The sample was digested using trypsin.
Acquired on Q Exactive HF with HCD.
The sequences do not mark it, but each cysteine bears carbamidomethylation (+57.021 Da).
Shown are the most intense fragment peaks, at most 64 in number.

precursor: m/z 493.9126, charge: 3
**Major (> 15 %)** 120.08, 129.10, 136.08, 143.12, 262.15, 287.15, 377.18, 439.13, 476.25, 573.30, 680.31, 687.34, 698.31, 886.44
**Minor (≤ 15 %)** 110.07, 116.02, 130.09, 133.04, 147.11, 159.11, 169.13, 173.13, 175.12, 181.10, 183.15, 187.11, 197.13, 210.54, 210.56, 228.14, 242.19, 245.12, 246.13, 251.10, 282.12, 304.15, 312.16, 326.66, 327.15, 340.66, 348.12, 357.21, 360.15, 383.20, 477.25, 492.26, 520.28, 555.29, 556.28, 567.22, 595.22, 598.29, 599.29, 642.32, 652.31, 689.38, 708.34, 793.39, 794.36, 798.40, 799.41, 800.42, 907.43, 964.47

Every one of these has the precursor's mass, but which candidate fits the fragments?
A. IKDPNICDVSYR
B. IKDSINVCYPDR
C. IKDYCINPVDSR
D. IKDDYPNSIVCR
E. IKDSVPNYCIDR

C.

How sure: 98%
Assignments: immonium C(cam) = 133.04; immonium Y = 136.08; int(PV-CO) = 169.13; y1 = 175.12; int(PV) = 197.13; int(IN) = 228.14; b2 = 242.19; y2-NH3 = 245.12; y2 = 262.15; y5^2+ = 287.15; int(PVD) = 312.16; b5^2+ = 340.66; b3 = 357.21; y3-NH3 = 360.15; y3 = 377.18; int(DYC) = 439.13; y4 = 476.25; b4 = 520.28; y5-H2O = 555.29; y5-NH3 = 556.28; int(KDYC) = 567.22; y5 = 573.30; a5 = 652.31; b5 = 680.31; y6 = 687.34; b6 = 793.39; y7 = 800.42; b7 = 907.43